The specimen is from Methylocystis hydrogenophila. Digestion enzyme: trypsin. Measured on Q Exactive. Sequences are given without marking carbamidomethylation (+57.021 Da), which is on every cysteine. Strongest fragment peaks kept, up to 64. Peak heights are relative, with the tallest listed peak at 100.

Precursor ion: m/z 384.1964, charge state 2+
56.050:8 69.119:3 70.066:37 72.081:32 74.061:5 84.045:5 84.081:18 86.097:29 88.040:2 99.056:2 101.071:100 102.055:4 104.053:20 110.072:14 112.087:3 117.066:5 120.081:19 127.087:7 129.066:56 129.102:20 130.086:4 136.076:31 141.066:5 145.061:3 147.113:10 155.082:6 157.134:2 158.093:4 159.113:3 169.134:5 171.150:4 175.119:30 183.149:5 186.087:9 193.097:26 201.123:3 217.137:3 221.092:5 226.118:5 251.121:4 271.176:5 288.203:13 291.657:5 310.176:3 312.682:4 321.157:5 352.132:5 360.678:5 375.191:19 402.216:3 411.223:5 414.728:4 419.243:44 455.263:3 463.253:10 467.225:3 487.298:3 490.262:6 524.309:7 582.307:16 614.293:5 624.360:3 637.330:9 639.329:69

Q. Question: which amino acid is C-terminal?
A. Residue: arginine (R).

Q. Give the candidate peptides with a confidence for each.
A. GAGYMIR (prob. 98%)

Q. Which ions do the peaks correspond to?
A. imm. L/I (86.10) | a2 (101.07) | imm. M (104.05) | imm. R-NH3 (112.09) | b2 (129.07) | imm. Y (136.08) | a3 (158.09) | y1 (175.12) | b3 (186.09) | int. GY-CO (193.10) | int. GY (221.09) | y2-NH3 (271.18) | y2 (288.20) | y4++ (291.66) | int. GYM (352.13) | precursor-H2O++ (375.19) | y3-NH3 (402.22) | y3 (419.24) | y4 (582.31) | y5 (639.33)

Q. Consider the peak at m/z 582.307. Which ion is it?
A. You are looking at y4 at m/z 582.307, which corresponds to the last 4 residues (YMIR), charge 1+.

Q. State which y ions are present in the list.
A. y1, y2, y3, y4 and y5.